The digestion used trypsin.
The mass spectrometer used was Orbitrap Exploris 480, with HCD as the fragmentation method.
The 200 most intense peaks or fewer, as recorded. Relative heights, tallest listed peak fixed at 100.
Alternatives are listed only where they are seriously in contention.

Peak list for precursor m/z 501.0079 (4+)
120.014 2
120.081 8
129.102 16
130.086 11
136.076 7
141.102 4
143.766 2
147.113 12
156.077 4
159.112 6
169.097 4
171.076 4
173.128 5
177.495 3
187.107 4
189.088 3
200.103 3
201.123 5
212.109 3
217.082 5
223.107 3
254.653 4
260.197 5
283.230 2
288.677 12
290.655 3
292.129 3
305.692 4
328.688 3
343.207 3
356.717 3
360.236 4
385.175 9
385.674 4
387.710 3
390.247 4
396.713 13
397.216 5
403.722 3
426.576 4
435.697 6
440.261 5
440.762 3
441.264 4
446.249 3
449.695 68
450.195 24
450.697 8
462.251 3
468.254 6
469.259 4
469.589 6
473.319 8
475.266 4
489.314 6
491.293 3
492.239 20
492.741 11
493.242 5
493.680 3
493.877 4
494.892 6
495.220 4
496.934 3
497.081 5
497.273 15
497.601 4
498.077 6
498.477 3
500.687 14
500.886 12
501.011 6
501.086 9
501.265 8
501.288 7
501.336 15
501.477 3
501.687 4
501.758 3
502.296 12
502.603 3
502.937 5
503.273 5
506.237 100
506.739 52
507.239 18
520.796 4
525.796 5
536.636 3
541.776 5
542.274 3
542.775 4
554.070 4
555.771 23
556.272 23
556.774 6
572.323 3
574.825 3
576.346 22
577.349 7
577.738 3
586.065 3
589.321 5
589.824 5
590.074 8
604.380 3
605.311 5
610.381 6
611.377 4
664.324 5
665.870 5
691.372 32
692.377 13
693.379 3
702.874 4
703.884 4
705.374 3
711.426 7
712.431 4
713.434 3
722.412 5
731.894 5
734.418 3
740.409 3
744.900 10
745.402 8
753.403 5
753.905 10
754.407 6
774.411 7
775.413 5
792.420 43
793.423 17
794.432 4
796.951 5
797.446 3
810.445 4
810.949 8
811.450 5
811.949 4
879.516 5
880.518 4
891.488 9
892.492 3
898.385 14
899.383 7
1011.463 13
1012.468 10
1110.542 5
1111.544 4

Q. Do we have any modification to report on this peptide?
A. Yes; carbamidomethylation on C2.

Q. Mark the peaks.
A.
| m/z | ion |
|---|---|
| 147.113 | y1 +K |
| 390.247 | y3 +RS |
| 489.314 | y4 +V |
| 576.346 | y5 +S |
| 288.677 | y5^2 |
| 691.372 | y6 +D |
| 792.420 | y7 +T |
| 396.713 | y7^2 |
| 891.488 | y8 +V |
| 446.249 | y8^2 |
| 774.411 | y14^2 |
| 385.175 | b6^2 |
| 898.385 | b7 +E |
| 449.695 | b7^2 |
| 1011.463 | b8 +L |
| 506.237 | b8^2 |
| 1110.542 | b9 +V |
| 555.771 | b9^2 |
| 605.311 | b10^2 +V |
| 129.102 | y1-H2O |
| 130.086 | y1-NH3 |
| 387.710 | y7-H2O^2 |
| 501.011 | precursor^4 |
| 159.112 | internal-SV-CO |
| 169.097 | internal-SV-H2O |
| 173.128 | internal-VT-CO |
| 187.107 | internal-SV |
| 189.088 | internal-TD-CO |
| 201.123 | internal-VT |
| 217.082 | internal-TD |
| 343.207 | internal-RSV |
| 385.674 | b6^2 13C |
| 397.216 | y7^2 13C |
| 450.195 | b7^2 13C |
| 450.697 | b7^2 13C2 |
| 501.265 | precursor^4 13C |
| 506.739 | b8^2 13C |
| 507.239 | b8^2 13C2 |
| 556.272 | b9^2 13C |
| 556.774 | b9^2 13C2 |
| 577.349 | y5 13C |
| 692.377 | y6 13C |
| 693.379 | y6 13C2 |
| 793.423 | y7 13C |
| 794.432 | y7 13C2 |
| 892.492 | y8 13C |
| 899.383 | b7 13C |
| 1012.468 | b8 13C |
| 1111.544 | b9 13C |

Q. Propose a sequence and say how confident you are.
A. HC[Carbamidomethyl]RSVEELVVTDSVRSK, near certain, 99%

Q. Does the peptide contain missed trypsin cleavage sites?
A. The missed-cleavage count is 2, with no cut after R3 and R15.

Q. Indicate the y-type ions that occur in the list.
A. y1, y3, y4, y5, y6, y7, y8 and y14.

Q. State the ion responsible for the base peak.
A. m/z 506.237 is assigned as b8^2, that is, the first 8 residues (HCRSVEEL), charge 2+.

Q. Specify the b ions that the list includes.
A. b6, b7, b8, b9 and b10.